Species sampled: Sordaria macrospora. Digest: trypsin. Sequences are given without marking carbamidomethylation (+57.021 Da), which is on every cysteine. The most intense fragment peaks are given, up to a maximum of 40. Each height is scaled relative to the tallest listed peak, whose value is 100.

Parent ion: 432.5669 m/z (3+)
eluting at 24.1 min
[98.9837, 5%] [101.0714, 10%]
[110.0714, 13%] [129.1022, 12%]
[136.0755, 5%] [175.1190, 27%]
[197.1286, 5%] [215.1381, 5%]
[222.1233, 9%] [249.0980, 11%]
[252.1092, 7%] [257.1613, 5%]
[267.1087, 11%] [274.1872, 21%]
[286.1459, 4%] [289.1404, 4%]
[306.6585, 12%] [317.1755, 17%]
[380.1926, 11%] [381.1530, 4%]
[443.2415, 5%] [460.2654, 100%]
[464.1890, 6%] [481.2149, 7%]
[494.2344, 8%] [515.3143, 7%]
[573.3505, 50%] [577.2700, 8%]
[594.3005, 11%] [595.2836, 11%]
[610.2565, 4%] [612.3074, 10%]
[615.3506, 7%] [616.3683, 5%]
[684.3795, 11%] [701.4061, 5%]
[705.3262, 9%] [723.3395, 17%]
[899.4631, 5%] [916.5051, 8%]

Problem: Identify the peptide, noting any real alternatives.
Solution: IEHNTQIWVR
ID confidence: 99%

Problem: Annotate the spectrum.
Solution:
* 175.12 = y1
* 274.19 = y2
* 460.27 = y3
* 573.35 = y4
* 701.41 = y5
* 916.51 = y7
* 380.19 = b3
* 494.23 = b4
* 595.28 = b5
* 723.34 = b6
* 257.16 = y2-NH3
* 443.24 = y3-NH3
* 222.12 = y3-NH3++
* 684.38 = y5-NH3
* 899.46 = y7-NH3
* 577.27 = b5-H2O
* 289.14 = b5-H2O++
* 705.33 = b6-H2O
* 215.14 = a2
* 249.10 = int(EH-H2O)
* 252.11 = int(HN)
* 267.11 = int(EH)
* 381.15 = int(EHN)
* 481.21 = int(HNTQ)
* 101.07 = Imm-Q
* 110.07 = Imm-H

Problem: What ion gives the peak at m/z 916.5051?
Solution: m/z 916.5051 = y7; the last 7 residues (NTQIWVR), charge 1+.